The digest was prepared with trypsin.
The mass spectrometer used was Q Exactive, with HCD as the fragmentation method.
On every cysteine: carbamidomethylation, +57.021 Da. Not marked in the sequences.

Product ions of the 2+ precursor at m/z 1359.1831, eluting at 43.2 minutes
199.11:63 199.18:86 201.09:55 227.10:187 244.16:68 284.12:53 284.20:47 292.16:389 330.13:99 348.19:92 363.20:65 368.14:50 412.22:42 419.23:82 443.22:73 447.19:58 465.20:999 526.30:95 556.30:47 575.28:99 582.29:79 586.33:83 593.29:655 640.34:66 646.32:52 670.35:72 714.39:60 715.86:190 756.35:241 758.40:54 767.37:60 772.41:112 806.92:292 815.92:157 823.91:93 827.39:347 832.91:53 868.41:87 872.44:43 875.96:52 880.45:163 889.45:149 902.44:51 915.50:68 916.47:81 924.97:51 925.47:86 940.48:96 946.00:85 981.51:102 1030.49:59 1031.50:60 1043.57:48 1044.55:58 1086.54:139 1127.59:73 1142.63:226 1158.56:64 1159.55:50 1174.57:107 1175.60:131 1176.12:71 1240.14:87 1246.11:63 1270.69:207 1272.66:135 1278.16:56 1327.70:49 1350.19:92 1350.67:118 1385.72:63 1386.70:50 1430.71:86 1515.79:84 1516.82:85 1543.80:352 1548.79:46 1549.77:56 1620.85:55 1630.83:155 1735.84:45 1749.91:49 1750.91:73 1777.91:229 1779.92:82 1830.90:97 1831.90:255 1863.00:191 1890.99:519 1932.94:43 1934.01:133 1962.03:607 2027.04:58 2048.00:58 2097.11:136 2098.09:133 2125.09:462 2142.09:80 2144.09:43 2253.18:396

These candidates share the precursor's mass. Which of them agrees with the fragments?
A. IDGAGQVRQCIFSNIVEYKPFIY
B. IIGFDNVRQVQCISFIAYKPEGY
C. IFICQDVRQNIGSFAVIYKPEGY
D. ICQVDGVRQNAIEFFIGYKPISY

(B)
Counting the matched b and y ions gives 1 for A, 29 for B, 12 for C and 3 for D.

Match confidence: highly likely, 90%
Fragment matches:
199.11  PE-CO internal
199.18  a2
227.10  PE internal
284.12  PEG internal
284.20  b3
292.16  YK internal
348.19  ISF internal
363.20  AYK internal
368.14  y3
412.22  KPEG internal
419.23  SFIA internal
447.19  y4-H2O
465.20  y4
575.28  y5-H2O
593.29  y5
715.86  b12(2+)
756.35  y6
772.41  b13(2+)
806.92  b14-H2O(2+)
815.92  b14(2+)
827.39  y7
880.45  b15-H2O(2+)
889.45  b15(2+)
915.50  b8
940.48  y8
946.00  b16(2+)
981.51  b17(2+)
1043.57  b9
1086.54  y18(2+)
1142.63  b10
1174.57  y10
1240.14  b21(2+)
1246.11  y21(2+)
1270.69  b11
1350.19  p-H2O(2+)
1350.67  p-NH3(2+)
1430.71  b12
1543.80  b13
1630.83  b14
1749.91  a15
1750.91  a15 isotope
1777.91  b15
1863.00  a16
1890.99  b16
1962.03  b17
2125.09  b18
2253.18  b19